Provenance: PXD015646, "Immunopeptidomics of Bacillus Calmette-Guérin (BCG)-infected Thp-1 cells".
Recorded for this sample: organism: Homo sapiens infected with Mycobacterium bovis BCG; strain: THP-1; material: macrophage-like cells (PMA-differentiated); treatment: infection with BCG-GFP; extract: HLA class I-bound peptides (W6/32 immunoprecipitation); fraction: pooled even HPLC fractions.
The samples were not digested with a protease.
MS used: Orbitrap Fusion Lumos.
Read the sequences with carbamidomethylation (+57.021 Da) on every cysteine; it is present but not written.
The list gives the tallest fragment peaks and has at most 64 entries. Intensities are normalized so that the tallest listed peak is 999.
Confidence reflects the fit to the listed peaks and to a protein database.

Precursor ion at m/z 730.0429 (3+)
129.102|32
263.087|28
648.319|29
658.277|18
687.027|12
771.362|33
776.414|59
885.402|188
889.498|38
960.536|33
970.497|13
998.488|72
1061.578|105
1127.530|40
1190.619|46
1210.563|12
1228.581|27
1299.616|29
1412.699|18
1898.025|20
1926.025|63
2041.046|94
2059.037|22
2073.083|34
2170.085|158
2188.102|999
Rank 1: DAERDALNIETAIKTKGVDE (99%)
Chemical formula: C91H154N26O36
Calculated monoisotopic mass: 2187.1019 Da
Neutral mass: 2187.107 Da
Order not fixed by the main ion series: A2-A6, T15-V18
Explained peaks: 263.087 -> y2, 648.319 -> y6, 658.277 -> b6, 771.362 -> b7, 776.414 -> y7, 885.402 -> b8, 889.498 -> y8, 960.536 -> y9, 970.497 -> a9, 998.488 -> b9, 1061.578 -> y10, 1127.530 -> b10, 1190.619 -> y11, 1210.563 -> b11-H2O, 1228.581 -> b11, 1299.616 -> b12, 1412.699 -> b13, 1898.025 -> a18, 1926.025 -> b18, 2041.046 -> b19, 2073.083 -> y19, 2188.102 -> parent